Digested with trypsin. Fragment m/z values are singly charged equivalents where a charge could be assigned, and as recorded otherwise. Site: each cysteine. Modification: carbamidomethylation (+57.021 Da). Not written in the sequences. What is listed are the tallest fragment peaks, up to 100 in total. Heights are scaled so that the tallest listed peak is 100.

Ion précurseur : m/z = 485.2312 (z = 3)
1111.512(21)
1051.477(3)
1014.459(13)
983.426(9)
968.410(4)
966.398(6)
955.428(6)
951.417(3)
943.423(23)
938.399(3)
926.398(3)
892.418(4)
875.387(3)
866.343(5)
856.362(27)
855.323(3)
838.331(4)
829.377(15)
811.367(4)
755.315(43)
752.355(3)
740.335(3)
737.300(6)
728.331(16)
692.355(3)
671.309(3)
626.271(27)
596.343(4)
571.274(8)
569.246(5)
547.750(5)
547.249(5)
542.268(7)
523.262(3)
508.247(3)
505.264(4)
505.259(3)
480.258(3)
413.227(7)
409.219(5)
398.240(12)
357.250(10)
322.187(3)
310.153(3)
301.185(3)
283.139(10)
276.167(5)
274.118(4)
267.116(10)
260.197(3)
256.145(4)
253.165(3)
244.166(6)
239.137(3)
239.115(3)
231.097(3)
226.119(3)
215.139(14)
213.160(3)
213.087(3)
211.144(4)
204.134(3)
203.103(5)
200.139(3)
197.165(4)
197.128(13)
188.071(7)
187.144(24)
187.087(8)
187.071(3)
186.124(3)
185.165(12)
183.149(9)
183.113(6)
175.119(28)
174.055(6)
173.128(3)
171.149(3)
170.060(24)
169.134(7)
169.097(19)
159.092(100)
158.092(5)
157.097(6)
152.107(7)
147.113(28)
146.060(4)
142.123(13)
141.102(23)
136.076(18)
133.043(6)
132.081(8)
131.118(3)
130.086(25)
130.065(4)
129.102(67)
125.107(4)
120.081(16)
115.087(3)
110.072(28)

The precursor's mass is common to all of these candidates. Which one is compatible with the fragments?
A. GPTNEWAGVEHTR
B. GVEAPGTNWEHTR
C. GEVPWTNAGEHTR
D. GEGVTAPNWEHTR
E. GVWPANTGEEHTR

E, sequence GVWPANTGEEHTR.

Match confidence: near certain, 99%
Assigned peaks:
immonium W 159.092
a2 129.102
y1 175.119
immonium H 110.072
y8 943.423
y10 1111.512
y6 728.331
y7 829.377
y9 1014.459
internal PAN 283.139
y3 413.227
y4 542.268
b2 157.097
y1-NH3 158.092
y2 276.167
y10-NH3++ 547.750
y10-H2O++ 547.249
y7-H2O 811.367
y8-NH3 926.398
y5 671.309